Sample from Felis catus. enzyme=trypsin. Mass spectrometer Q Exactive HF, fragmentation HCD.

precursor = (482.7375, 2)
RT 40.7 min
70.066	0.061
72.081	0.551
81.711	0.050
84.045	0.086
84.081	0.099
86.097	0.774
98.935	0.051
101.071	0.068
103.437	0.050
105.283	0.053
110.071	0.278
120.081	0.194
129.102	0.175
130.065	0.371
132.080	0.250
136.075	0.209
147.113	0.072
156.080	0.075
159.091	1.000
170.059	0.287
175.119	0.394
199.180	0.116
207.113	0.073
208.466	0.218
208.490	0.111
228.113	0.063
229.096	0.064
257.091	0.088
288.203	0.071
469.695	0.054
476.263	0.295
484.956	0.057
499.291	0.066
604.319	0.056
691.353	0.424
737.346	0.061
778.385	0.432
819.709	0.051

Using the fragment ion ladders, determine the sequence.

The precursor at m/z 482.7375, charge 2+, has a neutral mass of 963.460 Da.

y series, reading in from the C-terminus, initial value water plus a proton (19.018):
y1 175.119: +156.101 = R
y2 288.203: +113.084 = L/I
y4 476.263: +188.060 = perhaps G + M, or S + T (order unknown)
y5 604.319: +128.056 = Q
y6 691.353: +87.034 = S
y7 778.385: +87.032 = S
What is left from the last y ion to MH+: 186.08 = W

So far the sequence reads WSSQ[188.060]LR, with masses in place of the unread parts. I and L are not distinguished.

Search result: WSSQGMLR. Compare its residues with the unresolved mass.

- GM: calculated 188.062, observed 188.060
The peptide's calculated mass is 963.460 Da.

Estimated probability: 0.99
Peak identities: 175.119 y1; 288.203 y2; 476.263 y4; 604.319 y5; 691.353 y6; 778.385 y7; 84.045 imm Q-NH3; 86.097 imm L/I; 101.071 imm Q; 159.091 imm W